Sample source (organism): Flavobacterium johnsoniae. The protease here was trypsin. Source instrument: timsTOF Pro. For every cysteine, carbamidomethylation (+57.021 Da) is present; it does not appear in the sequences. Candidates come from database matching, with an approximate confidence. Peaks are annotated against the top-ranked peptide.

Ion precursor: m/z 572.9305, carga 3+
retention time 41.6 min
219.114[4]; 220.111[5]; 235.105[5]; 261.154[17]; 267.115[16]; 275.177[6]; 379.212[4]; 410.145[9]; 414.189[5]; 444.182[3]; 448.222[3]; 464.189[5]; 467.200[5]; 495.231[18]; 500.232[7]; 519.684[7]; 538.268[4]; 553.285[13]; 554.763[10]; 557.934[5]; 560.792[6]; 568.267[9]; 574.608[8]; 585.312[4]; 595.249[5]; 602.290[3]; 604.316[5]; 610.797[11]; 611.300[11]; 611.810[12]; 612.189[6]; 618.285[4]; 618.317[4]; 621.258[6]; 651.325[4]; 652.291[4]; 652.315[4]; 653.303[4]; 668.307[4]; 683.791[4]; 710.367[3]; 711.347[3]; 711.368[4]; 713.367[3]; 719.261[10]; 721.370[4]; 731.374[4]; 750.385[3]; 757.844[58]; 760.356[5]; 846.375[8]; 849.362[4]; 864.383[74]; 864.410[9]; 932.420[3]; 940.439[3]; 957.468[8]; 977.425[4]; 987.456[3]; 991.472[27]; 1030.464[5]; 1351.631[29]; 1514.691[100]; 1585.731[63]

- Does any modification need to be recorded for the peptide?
  None.

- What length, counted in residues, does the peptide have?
  Length: 14 residues.

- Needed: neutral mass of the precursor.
  First m/z − 1.00728, then × 3: 1715.770 Da.

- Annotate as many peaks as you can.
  [(261.154, "y2+"), (538.268, "y4+"), (553.285, "y9++"), (602.290, "y10-NH3++"), (610.797, "y10++"), (611.300, "y10++ 13C"), (757.844, "y12++"), (846.375, "y7-H2O+"), (864.383, "y7+"), (1351.631, "y11+"), (1514.691, "y12+"), (1585.731, "y13+")]

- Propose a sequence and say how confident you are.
  MAYMDIKPDNYNNK (99%)

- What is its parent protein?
  Pimeloyl-ACP methyl ester carboxylesterase (SAMN05444388_10436, A0A1M5M5C2), residues 52 to 65.

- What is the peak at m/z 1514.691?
  The annotation at m/z 1514.691 is y12+, which stands for the last 12 residues (YMDIKPDNYNNK), charge 1+.

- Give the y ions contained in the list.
  y2, y4, y7, y9, y10, y11, y12 and y13.

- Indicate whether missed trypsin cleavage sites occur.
  No missed sites.